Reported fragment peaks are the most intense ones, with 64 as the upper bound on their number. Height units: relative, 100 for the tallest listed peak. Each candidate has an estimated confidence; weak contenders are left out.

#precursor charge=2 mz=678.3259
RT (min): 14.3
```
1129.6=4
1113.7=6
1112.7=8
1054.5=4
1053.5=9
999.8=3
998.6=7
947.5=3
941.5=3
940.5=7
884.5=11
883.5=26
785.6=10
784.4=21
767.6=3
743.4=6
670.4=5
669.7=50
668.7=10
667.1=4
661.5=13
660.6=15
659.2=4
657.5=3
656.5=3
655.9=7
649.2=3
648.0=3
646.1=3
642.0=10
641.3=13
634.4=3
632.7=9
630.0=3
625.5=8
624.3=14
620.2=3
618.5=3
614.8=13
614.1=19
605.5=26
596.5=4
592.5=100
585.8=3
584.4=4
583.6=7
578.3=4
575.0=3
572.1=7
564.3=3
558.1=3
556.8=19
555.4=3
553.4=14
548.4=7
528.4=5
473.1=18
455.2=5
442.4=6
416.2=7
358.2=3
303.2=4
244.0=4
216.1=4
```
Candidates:
1) (cam)-DANDVC(cam)AHIRK 0.70
2) D(cam)ANDVC(cam)AHIRK 0.15
These differ only in where the modification sits.
Protein match: Triosephosphate isomerase (tpiA, P27876)
Protein positions: 182-192
Organism: Bacillus subtilis
Neutral mass: 1354.637 Da
Peaks accounted for, assuming the first: {"216.1": "a(2)", "244.0": "b(2)", "303.2": "y(2)", "358.2": "b(3)", "416.2": "y(3)", "442.4": "y(7)^2+", "455.2": "b(4)-H2O", "473.1": "b(4)", "553.4": "y(4)", "556.8": "y(9)^2+", "572.1": "b(5)", "592.5": "y(10)^2+", "605.5": "b(10)^2+", "624.3": "y(5)", "669.7": "precursor-H2O^2+", "784.4": "y(6)", "785.6": "y(6) isotope", "883.5": "y(7)", "884.5": "y(7) isotope", "940.5": "b(8)", "941.5": "b(8) isotope", "998.6": "y(8)", "999.8": "y(8) isotope", "1053.5": "b(9)", "1054.5": "b(9) isotope", "1112.7": "y(9)", "1113.7": "y(9) isotope"}

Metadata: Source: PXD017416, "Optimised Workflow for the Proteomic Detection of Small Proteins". organism=Bacillus subtilis subsp. subtilis str. 168. Sample details: strain: 168 trp+; material: cells (intracellular proteins); extract: Lys-C digest; method: LTQ Orbitrap Elite, CID. Peptide fragmentation: CID. The fragment scans are low resolution (about ±0.5 m/z).